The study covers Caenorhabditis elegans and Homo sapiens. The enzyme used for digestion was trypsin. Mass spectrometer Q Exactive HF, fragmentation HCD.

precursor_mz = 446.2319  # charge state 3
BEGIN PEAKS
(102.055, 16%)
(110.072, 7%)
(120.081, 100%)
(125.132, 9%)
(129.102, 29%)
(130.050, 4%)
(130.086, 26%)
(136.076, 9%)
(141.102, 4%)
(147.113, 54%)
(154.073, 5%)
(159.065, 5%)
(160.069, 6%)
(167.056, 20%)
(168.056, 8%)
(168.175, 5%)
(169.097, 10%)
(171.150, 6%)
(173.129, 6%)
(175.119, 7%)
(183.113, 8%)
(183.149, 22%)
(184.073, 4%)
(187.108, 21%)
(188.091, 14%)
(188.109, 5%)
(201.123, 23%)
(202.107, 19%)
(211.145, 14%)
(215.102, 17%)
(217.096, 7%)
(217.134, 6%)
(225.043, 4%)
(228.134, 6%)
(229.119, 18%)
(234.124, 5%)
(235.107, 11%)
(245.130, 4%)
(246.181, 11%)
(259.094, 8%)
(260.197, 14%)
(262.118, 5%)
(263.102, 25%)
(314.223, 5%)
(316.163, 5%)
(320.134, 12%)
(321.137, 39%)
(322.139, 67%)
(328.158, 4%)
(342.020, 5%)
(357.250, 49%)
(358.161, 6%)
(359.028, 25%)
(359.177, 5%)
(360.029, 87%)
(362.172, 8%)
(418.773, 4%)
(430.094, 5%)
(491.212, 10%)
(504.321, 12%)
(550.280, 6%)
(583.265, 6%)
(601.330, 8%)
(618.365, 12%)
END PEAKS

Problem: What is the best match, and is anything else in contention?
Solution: FDVEEVNFPLK
Posterior probability: 99%

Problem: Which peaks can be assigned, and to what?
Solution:
102.06  imm E
120.08  imm F
129.10  y1-H2O
130.09  y1-NH3
147.11  y1
235.11  a2
260.20  y2
263.10  b2
357.25  y3
358.16  internal VEE
362.17  b3
491.21  b4
504.32  y4
601.33  y5-NH3
618.37  y5

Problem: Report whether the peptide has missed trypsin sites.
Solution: Missed cleavages: none.